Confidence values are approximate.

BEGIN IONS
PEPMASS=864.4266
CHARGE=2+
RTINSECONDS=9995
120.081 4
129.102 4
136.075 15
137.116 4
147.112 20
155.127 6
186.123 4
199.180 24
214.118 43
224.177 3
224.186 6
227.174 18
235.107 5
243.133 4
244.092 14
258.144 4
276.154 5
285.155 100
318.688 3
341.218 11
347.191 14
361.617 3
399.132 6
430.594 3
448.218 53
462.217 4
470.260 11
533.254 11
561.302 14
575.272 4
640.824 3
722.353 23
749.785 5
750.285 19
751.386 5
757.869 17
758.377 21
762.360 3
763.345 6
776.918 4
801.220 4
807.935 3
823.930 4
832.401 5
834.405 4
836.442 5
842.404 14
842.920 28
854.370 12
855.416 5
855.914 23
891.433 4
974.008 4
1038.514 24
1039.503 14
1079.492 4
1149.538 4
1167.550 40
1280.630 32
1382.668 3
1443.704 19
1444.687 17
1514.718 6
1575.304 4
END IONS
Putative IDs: {"[Carbamyl]-GIAYIEFKTEADAEK": "near certain"}
Mods: carbamylation on the N-terminus
Calculated monoisotopic mass: 1726.8414 Da
Error: -1.6 ppm
Share of listed intensity explained: 66%
Cleavages seen: 12 of 14
Source protein: Nucleolin (NCL, P19338)
Protein positions: 430-444
Species: Homo sapiens
Neutral mass: 1726.839 Da
Peak identities:
y(1): 147.112
y(2): 276.154
y(3): 347.191
y(4): 462.217
y(5): 533.254
y(7): 763.345
y(8): 891.433
y(9): 1038.514
y(10): 1167.550
y(11): 1280.630
y(11)^2: 640.824
y(12): 1443.704
y(12)^2: 722.353
y(13)^2: 757.869
b(2): 214.118
b(3): 285.155
b(4): 448.218
b(5): 561.302
y(1)-H2O: 129.102
y(2)-H2O: 258.144
y(10)-H2O: 1149.538
y(10)-H2O^2: 575.272
a(2): 186.123
precursor-H2O^2: 855.416
precursor-NH3^2: 855.914
internal AY: 235.107
internal IE: 243.133
immonium F: 120.081
immonium Y: 136.075
y(13)^2+i: 758.377

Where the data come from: Sample from Homo sapiens. The sample: material: cells; strain: 143B.TK- and its rho0 derivative (mixed); method: SILAC labelling, Q Exactive; silac mix: rho0 cells versus parental 143B.TK- cells; fraction: pH 8. The proteins were cleaved with trypsin. Fragmentation = HCD.